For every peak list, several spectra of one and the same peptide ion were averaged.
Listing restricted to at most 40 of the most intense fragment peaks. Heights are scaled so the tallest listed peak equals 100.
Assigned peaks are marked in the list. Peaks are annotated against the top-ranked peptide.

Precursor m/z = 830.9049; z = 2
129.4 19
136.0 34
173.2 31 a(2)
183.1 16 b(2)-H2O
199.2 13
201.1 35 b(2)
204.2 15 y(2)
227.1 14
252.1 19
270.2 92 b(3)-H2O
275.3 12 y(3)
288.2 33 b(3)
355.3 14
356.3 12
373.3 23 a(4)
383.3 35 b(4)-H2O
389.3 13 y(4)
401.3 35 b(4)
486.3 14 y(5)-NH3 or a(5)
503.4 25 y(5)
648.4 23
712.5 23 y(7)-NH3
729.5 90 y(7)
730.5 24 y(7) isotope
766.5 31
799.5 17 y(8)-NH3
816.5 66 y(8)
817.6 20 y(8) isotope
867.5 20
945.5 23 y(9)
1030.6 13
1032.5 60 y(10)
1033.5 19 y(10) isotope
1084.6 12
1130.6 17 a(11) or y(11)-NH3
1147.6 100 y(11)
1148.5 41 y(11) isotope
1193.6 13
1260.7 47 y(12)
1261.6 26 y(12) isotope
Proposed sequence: ISSLLDSESPENNAGK (almost certain)
PTMs: none; Formula: C68H113N19O29; Theoretical neutral mass: 1659.7952 Da; Bonds covered: 12 of 15; Order taken from the database: I1-S2, P10-E11, G15-K16

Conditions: The sample analysed here came from Zea mays. Tandem mass spectra were obtained by HCD. The fragment scans are low resolution (about ±0.5 m/z).